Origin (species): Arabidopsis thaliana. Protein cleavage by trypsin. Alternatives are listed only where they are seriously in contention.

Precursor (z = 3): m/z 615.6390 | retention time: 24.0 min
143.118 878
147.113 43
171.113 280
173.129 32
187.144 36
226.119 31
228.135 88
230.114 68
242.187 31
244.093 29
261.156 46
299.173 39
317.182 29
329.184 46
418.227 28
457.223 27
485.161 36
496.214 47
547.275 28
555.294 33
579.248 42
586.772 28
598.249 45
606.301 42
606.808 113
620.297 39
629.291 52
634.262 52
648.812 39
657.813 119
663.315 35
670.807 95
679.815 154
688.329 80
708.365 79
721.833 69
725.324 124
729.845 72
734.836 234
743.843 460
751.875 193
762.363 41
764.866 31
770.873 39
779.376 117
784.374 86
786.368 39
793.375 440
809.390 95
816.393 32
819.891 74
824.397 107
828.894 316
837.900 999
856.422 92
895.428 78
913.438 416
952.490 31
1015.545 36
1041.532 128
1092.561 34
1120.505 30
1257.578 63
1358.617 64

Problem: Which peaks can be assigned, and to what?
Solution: 317.182: y3, 418.227: y4, 555.294: y5, 816.393: y8, 913.438: y9, 457.223: y9^2, 1041.532: y10, 708.365: y14^2, 751.875: y15^2, 809.390: y16^2, 837.900: y17^2, 171.113: b2, 228.135: b3, 764.866: b16^2, 828.894: b17^2, 299.173: y3-H2O, 895.428: y9-H2O, 786.368: b9-H2O, 819.891: b17-H2O^2, 143.118: a2, 230.114: int. TQ, 242.187: int. LK, 329.184: int. TQV, 496.214: int. PSSSH

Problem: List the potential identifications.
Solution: GLGDSSSSLKPSSSHTQVA - secure